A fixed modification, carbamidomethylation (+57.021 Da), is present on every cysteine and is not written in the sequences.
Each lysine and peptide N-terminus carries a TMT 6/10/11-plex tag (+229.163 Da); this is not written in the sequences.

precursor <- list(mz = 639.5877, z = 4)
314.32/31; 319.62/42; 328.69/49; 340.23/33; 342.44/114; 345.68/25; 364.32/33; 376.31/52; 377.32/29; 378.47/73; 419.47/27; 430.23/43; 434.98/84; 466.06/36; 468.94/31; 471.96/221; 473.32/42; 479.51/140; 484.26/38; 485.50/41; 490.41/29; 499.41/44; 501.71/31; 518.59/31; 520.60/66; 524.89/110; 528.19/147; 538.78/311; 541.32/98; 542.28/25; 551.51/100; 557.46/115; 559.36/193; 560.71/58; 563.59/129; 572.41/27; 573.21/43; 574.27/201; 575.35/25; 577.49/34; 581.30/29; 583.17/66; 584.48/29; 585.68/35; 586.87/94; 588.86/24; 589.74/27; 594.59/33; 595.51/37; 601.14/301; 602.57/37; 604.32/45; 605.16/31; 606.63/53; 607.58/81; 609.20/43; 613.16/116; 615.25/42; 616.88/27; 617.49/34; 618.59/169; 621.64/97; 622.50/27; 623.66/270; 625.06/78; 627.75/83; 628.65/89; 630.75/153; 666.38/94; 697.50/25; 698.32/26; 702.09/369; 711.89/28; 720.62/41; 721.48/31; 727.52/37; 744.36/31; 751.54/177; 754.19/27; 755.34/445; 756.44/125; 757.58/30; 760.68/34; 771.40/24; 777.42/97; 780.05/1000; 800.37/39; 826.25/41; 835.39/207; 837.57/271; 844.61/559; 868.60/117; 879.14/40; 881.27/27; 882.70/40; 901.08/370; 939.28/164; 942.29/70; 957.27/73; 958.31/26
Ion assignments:
484.26 → y4
541.32 → b4-H2O
551.51 → y7++
559.36 → b4
563.59 → y13+++
586.87 → y8++
601.14 → y14+++
615.25 → y5
702.09 → y10++
744.36 → y6
751.54 → y11++
755.34 → b6
756.44 → b6 13C
780.05 → y12++
844.61 → y13++
868.60 → b7
901.08 → y14++
Call: QGGSPVIEGVDDAKEMAHTR [0.99]
Mods: only the fixed ones; Precursor error: +0.1 ppm; Explained intensity: 43%; Organism: Homo sapiens; Order not shown by the fragments: Q1-S4, P5-V6, A17-R20

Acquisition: The analysed material came from Homo sapiens. Sample details: run type: fraction series; material: hiPSC-derived pancreatic endocrine cells and adult pancreatic islets (mixed in TMT pool); extract: basic pH reversed-phase peptide fraction. Proteins were subjected to digestion with trypsin. MS/MS on Orbitrap Fusion, fragmentation by CID. Fragment m/z values are accurate only to about 0.5.